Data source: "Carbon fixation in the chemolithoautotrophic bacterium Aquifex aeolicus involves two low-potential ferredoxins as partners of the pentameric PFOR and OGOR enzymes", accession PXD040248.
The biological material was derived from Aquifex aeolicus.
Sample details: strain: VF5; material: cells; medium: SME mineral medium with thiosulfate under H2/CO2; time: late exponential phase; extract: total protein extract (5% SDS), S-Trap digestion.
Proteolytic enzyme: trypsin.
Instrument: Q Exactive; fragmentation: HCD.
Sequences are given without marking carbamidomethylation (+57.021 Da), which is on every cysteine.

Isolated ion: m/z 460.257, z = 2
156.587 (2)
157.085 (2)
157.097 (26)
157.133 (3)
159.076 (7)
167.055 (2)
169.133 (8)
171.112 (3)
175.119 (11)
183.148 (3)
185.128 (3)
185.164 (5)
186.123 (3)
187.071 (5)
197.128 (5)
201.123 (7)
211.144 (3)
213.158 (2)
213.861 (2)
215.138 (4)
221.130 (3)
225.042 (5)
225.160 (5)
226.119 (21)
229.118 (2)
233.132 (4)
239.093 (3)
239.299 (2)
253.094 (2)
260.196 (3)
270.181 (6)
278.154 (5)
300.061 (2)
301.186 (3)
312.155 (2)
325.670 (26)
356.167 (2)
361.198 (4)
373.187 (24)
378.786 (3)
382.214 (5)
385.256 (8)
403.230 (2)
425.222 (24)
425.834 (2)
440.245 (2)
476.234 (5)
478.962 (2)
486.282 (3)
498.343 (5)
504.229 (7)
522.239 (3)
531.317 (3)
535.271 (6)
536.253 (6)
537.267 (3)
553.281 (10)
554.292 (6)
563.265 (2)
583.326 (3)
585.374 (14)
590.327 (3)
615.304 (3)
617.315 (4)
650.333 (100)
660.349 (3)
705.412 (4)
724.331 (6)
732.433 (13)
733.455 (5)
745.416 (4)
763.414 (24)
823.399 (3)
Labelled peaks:
m/z 278.154: y(2)
m/z 425.222: y(3)
m/z 553.281: y(4)
m/z 650.333: y(5)
m/z 325.670: y(5)++
m/z 763.414: y(6)
m/z 382.214: y(6)++
m/z 157.097: b(2)
m/z 270.181: b(3)
m/z 535.271: y(4)-H2O
m/z 536.253: y(4)-NH3
m/z 183.148: internal-LP-CO
m/z 185.164: internal-VL-CO
m/z 211.144: internal-LP
m/z 213.158: internal-VL
m/z 226.119: internal-PQ
m/z 373.187: internal-PQF
m/z 504.229: internal-PQFM
Possible identities:
* GVLPQFMK - near certain
Molecular formula: C43H70N10O10S | Explained intensity: 57% | Bond coverage: 5 of 7 | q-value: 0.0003 | Taxon: Aquifex aeolicus | Neutral mass: 918.499 Da | Order not shown by the fragments: G1-V2, M7-K8